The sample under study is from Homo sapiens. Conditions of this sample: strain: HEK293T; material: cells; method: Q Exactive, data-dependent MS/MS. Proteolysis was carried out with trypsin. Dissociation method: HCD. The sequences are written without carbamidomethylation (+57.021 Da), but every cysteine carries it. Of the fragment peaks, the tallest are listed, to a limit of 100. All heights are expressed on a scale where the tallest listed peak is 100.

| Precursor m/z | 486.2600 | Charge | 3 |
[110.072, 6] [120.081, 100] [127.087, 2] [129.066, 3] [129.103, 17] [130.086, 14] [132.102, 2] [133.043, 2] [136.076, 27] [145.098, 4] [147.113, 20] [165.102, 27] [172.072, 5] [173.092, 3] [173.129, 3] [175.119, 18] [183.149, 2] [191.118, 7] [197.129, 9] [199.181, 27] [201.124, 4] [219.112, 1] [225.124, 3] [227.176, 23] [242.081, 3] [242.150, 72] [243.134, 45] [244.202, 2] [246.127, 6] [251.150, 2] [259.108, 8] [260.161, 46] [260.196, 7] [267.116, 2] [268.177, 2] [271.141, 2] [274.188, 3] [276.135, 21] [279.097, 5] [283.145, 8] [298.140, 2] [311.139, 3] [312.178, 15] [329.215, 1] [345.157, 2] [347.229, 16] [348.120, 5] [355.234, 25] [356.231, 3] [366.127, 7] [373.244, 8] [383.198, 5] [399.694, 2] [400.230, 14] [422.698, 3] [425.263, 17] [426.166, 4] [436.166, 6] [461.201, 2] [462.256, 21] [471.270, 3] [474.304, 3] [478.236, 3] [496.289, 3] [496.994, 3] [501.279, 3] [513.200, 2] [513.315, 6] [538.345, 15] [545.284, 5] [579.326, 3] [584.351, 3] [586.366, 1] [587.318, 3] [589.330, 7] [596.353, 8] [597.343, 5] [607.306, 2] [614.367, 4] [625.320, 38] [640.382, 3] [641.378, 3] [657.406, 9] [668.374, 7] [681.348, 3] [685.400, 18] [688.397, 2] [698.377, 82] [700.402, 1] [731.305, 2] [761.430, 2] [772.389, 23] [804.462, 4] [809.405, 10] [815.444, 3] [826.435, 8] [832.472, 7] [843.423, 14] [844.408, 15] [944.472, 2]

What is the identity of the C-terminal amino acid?
Lysine, symbol K.

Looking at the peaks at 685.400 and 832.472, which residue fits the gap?
Spacing 147.072 -> phenylalanine (F), residue mass 147.068.

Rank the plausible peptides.
KRDITAFYDSLK
Confidence: good, 90%
Close rivals: none found

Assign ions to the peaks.
F immonium (120.081), y5 (625.320), Y immonium (136.076), y6 (772.389), y4 (462.256), y1 (147.113), b6 (685.400), y1-H2O (129.103), y3 (347.229), y1-NH3 (130.086), y7 (843.423), b3 (400.230), a6 (657.406), b5-H2O (596.353), y2 (260.196), b6-NH3 (668.374), b7 (832.472), int YDS (366.127), b4 (513.315), int YDS-H2O (348.120), b5 (614.367), int FYD (426.166), b4-NH3 (496.289), b7-NH3 (815.444), y8 (944.472), y5-H2O (607.306), b2-NH3 (268.177), int FYDS (513.200), a5 (586.366), y3-H2O (329.215)

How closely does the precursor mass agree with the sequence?
Computed m/z 486.2647, giving -9.6 ppm error.